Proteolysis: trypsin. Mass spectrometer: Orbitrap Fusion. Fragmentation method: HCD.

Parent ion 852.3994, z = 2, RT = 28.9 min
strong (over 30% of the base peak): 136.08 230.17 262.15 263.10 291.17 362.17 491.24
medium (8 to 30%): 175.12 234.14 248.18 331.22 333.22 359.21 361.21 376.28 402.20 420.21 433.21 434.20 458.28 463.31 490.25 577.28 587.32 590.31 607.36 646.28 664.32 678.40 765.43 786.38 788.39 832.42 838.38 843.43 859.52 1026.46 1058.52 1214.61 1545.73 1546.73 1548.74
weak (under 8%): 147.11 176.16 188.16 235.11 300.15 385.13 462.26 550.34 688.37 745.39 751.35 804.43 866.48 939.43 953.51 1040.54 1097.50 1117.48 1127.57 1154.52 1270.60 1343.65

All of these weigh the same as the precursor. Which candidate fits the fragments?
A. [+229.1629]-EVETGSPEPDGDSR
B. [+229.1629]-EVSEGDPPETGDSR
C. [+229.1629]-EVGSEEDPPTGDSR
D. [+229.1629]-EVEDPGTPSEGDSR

It is A, [+229.1629]-EVETGSPEPDGDSR. The matched b and y ions number 13 for A, 6 for B, 6 for C and 8 for D.

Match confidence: 0.99
Ions assigned: whole tag = 230.17; y2 = 262.15; y4 = 434.20; b1 = 359.21; y6 = 646.28; b6 = 832.42; y1 = 175.12; b3 = 587.32; b8 = 1058.52; b2 = 458.28; a1 = 331.22; b4 = 688.37; b5 = 745.39; a6 = 804.43; y11 = 1117.48; b10 = 1270.60; int. PDGD = 385.13